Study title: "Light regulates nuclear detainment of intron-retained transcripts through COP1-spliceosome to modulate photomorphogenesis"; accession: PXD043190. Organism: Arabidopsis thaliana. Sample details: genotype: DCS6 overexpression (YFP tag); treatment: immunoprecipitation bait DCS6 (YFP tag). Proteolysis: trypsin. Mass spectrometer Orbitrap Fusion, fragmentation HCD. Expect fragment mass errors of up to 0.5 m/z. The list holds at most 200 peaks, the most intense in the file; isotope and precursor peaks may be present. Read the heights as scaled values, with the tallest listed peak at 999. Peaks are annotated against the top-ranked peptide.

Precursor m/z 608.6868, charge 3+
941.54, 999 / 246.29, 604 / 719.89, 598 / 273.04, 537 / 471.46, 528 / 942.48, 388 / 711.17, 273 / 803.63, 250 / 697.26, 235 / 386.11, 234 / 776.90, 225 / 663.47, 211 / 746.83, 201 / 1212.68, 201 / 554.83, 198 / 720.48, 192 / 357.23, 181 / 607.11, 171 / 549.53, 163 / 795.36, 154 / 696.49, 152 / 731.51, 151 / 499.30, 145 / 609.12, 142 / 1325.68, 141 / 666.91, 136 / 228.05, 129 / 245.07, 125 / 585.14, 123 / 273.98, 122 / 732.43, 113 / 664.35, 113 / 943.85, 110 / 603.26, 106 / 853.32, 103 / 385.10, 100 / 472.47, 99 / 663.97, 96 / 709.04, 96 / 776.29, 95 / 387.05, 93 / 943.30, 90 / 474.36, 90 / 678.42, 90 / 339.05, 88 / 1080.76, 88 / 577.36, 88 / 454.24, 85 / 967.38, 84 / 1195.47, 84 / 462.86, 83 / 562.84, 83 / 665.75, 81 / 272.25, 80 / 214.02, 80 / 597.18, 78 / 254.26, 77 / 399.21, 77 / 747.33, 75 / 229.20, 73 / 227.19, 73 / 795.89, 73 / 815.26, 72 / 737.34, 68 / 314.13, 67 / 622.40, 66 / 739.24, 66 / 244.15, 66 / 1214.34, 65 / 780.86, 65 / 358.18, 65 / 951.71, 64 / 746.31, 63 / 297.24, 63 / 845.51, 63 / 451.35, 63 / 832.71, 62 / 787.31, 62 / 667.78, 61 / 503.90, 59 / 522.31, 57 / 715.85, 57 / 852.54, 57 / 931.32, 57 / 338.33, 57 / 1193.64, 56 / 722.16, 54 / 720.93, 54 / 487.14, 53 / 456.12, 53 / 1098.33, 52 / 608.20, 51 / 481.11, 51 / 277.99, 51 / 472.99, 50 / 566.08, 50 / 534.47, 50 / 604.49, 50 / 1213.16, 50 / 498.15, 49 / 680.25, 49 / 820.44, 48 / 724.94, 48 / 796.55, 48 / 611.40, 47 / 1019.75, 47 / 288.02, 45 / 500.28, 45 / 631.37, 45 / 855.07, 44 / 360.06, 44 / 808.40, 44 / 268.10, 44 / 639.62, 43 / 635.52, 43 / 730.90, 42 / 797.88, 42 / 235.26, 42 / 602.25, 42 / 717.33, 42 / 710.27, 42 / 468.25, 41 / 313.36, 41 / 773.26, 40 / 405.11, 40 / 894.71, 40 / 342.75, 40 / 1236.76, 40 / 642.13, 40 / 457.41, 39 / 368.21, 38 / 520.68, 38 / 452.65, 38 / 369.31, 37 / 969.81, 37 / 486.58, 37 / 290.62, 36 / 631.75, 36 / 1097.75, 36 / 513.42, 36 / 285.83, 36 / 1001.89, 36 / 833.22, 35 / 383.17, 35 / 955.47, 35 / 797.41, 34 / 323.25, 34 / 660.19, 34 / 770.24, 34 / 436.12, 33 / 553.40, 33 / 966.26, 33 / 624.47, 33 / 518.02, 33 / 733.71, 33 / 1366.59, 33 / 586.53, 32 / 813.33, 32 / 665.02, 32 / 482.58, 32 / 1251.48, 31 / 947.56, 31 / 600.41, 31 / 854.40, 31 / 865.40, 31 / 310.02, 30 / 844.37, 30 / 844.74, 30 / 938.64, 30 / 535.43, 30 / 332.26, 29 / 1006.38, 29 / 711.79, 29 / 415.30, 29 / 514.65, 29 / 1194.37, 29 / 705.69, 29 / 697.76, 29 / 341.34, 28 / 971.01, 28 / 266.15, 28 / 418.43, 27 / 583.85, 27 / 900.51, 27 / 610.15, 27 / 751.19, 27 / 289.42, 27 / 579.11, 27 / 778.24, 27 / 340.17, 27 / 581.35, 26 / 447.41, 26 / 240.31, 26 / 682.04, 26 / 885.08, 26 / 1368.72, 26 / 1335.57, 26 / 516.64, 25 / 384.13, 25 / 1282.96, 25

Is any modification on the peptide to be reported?
No, none to report.

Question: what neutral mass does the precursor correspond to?
The neutral mass is 1823.039 Da, from (m/z − 1.00728) × 3.

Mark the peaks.
246.29 → y2
474.36 → y4
603.26 → y5
731.51 → y6
941.54 → y8
471.46 → y8++
549.53 → y10++
1212.68 → y11
1325.68 → y12
663.47 → y12++
719.89 → y13++
776.90 → y14++
273.04 → b3
386.11 → b4
499.30 → b5
666.91 → b13-H2O++
245.07 → a3
500.28 → b5 13C
942.48 → y8 13C

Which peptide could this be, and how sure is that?
SGQILLDGVPLKELDVK
Estimated confidence: firm

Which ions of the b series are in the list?
b3, b4 and b5.

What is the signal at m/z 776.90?
m/z 776.90 is identified as y14++, representing the last 14 residues (ILLDGVPLKELDVK), charge 2+.